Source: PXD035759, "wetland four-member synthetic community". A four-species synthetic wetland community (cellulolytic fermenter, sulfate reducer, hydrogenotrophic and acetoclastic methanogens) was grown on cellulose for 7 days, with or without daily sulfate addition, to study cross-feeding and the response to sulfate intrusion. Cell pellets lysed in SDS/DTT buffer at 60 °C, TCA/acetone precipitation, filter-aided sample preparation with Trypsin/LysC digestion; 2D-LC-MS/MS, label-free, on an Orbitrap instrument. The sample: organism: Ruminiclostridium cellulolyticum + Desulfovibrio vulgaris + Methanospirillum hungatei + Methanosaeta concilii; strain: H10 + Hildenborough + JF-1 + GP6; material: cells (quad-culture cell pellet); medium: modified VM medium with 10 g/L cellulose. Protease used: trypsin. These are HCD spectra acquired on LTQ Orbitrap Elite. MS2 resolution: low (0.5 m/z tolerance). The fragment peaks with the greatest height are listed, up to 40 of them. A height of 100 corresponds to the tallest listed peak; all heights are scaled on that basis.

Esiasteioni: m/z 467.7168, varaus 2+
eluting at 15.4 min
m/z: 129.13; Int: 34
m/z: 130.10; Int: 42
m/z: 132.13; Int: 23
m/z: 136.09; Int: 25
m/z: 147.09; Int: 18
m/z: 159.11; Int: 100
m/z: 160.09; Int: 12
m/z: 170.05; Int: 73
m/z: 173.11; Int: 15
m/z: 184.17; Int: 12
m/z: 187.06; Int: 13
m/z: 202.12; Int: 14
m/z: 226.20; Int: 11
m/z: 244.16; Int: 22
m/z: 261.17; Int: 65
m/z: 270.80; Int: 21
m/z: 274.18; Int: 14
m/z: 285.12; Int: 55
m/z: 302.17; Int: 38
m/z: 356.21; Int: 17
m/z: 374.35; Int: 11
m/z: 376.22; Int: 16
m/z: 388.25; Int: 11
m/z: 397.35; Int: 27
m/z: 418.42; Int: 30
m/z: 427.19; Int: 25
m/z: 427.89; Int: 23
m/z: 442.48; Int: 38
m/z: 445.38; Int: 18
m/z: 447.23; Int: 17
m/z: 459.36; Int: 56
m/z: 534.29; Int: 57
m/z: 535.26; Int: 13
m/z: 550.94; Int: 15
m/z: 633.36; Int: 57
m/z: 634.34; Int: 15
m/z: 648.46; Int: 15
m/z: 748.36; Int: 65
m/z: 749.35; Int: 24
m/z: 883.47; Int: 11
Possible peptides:
- WDVSADNK (confidence 99%)
Elemental formula: C40H59N11O15
Precursor neutral mass: 933.419 Da
Order taken from the database: none
Peak identities: y1-18 = 129.13, y1-17 = 130.10, y1 = 147.09, y2-17 = 244.16, y2 = 261.17, a2 = 274.18, b2 = 302.17, y3 = 376.22, y4 = 447.23, y5 = 534.29, y5 M+1 = 535.26, y6 = 633.36, y6 M+1 = 634.34, y7 = 748.36, y7 M+1 = 749.35